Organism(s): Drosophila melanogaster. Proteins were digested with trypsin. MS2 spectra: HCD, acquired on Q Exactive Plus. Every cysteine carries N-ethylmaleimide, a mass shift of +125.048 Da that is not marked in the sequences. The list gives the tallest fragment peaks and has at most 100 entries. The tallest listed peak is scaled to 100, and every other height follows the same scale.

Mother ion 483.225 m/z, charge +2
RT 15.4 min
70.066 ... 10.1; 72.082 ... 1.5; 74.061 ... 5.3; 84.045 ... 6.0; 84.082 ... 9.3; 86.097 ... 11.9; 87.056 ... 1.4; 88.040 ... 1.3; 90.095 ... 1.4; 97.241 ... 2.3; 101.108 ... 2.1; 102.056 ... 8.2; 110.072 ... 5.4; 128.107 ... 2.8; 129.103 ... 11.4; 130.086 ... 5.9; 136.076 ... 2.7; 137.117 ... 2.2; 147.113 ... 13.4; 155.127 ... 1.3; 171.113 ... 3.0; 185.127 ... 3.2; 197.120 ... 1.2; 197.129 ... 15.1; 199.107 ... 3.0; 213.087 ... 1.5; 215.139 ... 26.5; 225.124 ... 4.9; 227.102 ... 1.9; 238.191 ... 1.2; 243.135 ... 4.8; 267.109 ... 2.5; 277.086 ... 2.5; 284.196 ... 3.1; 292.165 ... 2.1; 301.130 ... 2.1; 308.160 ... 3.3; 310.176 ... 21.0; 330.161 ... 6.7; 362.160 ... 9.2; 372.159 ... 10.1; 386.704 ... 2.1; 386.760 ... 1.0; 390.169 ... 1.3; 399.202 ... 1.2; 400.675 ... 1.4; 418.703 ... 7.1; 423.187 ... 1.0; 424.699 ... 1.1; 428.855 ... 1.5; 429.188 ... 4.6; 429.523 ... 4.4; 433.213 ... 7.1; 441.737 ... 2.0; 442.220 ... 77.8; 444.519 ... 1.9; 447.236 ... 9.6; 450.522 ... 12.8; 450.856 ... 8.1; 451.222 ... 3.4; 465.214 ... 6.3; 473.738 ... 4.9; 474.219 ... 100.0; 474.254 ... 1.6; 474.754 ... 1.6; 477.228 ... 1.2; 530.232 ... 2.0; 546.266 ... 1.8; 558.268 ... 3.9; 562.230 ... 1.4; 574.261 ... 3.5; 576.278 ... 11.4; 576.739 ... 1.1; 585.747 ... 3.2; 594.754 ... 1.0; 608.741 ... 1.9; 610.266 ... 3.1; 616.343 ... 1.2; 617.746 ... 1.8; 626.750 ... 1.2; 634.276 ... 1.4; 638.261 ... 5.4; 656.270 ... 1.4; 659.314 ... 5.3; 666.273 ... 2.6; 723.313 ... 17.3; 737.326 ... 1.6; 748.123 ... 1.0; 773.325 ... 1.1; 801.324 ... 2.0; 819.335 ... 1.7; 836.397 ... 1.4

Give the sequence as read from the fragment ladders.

The precursor has m/z 483.225 and charge 2+, which gives a neutral mass of 964.435 Da.

From a start of water plus a proton (19.018), the y ions read from the C-terminal end:
y1 147.113: +128.095 = K
y2 310.176: +163.063 = Y
y3 447.236: +137.060 = H
y4 576.278: +129.042 = E
y5 723.313: +147.035 = M(+15.99)
y6 836.397: +113.084 = L/I
The whole peptide (MH+) lies 129.05 above the last y ion, matching E

b ladder (N-terminus first), start = proton (1.007):
b2 243.135: +242.128 = a gap consistent with E + L/I, or K + N
b3 390.169: +147.034 = M(+15.99)
b5 656.270: +266.101 = a gap consistent with E + H
b6 819.335: +163.065 = Y
MH+ minus water minus the last b ion: 128.10 = K

Spectrum assigned to ELM[Oxidation]EHYK (calc. 964.432 Da). These steps cannot tell L from I.

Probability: 99%
Marked peaks: [(84.045, "E-H2O immonium"), (84.082, "K-NH3 immonium"), (86.097, "L/I immonium"), (101.108, "K immonium"), (102.056, "a1"), (110.072, "H immonium"), (129.103, "y1-H2O"), (130.086, "y1-NH3"), (136.076, "Y immonium"), (147.113, "y1"), (215.139, "a2"), (225.124, "b2-H2O"), (243.135, "b2"), (267.109, "int. EH"), (277.086, "int. M[Oxidation]E"), (292.165, "y2-H2O"), (301.130, "int. HY"), (310.176, "y2"), (330.161, "y5-CH4SO^2"), (362.160, "y5^2"), (372.159, "b3-H2O"), (386.704, "y6-CH4SO^2"), (390.169, "b3"), (418.703, "y6^2"), (447.236, "y3"), (451.222, "prec-CH4SO^2"), (474.219, "prec-H2O^2"), (558.268, "y4-H2O"), (576.278, "y4"), (638.261, "b5-H2O"), (656.270, "b5"), (659.314, "y5-CH4SO"), (723.313, "y5"), (801.324, "b6-H2O"), (819.335, "b6"), (836.397, "y6")]